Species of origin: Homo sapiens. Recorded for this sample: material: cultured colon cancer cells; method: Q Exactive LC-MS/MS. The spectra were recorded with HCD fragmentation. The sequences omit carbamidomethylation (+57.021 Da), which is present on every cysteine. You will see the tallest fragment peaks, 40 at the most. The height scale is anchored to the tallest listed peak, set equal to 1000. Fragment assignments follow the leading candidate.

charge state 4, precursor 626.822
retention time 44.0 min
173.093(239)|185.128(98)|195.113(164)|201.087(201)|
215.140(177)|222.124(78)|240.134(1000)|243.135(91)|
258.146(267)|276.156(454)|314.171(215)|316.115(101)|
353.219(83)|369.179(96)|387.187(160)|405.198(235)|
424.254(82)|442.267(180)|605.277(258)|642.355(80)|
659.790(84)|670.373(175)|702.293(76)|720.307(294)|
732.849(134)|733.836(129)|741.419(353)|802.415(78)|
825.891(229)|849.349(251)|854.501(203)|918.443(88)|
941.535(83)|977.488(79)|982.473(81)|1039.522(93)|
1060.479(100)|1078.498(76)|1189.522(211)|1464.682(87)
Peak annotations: y2 at 276.156, y3 at 405.198, y5 at 605.277, y6 at 720.307, y7 at 849.349, y9 at 1078.498, y12 at 1464.682, y12++ at 732.849, y14++ at 825.891, y17++ at 982.473, y21+++ at 802.415, b6 at 670.373, b7 at 741.419, b8 at 854.501, b9 at 941.535, y2-H2O at 258.146, y3-H2O at 387.187, y6-H2O at 702.293, y9-H2O at 1060.479, y10-H2O at 1189.522, y11-H2O++ at 659.790, internal-AE-CO at 173.093, internal-AL at 185.128, internal-AE at 201.087, internal-LE-CO at 215.140, internal-LE at 243.135, internal-LEA at 314.171, internal-EDA at 316.115, internal-AEKL at 442.267
Best hit: VAEKLEALSVKEETKEDAEEKQ(+0.98) (firm)
Mods: deamidation on Q22 | Monoisotopic mass: 2503.2541 Da | Share of listed intensity explained: 72% | Cleavages seen: 13 of 21 | From protein: Ran-specific GTPase-activating protein (RANBP1, P43487) | Residues: 180-201 | Order not shown by the fragments: A2-L5, K11-E13, T14-K15, A18-E19, K21-Q22